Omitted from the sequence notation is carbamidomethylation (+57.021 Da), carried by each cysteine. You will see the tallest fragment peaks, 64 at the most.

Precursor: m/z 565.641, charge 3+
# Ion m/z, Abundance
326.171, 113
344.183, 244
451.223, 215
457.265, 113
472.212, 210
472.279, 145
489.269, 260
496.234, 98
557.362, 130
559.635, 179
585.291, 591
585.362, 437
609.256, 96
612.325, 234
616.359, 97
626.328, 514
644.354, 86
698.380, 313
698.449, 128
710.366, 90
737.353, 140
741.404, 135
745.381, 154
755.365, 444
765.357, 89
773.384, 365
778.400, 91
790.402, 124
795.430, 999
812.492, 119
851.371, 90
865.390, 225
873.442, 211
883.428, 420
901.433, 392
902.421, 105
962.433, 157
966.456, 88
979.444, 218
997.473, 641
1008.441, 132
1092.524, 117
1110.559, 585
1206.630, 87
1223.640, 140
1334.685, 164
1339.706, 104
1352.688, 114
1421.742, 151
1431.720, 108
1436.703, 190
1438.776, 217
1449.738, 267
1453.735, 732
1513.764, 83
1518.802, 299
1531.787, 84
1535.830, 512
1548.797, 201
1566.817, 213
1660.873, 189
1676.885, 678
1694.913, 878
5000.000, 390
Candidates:
- KLTEIINQEHENVK (confidence 99%)
Chemical formula: C73H123N21O25; Intensity explained: 49%; Cleavages seen: 12 of 13; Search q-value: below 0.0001; Measured neutral mass: 1693.901 Da
Ions assigned: precursor 1694.913 | y12 1453.735 | y8 997.473 | y9 1110.559 | y5 626.328 | y6 755.365 | b5 585.362 | y7 883.428 | b12 1449.738 | y4 489.269 | int LTE 344.183 | y10++ 612.325 | y13 1566.817 | b13 1548.797 | y12-NH3 1436.703 | precursor-H2O+++ 559.635 | y11-H2O 1334.685 | a12 1421.742 | b4 472.279 | y6-H2O 737.353 | y10 1223.640 | b6 698.449 | b7 812.492 | y11 1352.688 | int LTEI 457.265 | int LTE-H2O 326.171 | b12-H2O 1431.720 | b13-NH3 1531.787

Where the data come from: The origin of the sample is Adineta vaga. Recorded for this sample: material: whole animal soluble protein extract. enzyme=trypsin. Instrument of acquisition: timsTOF Pro.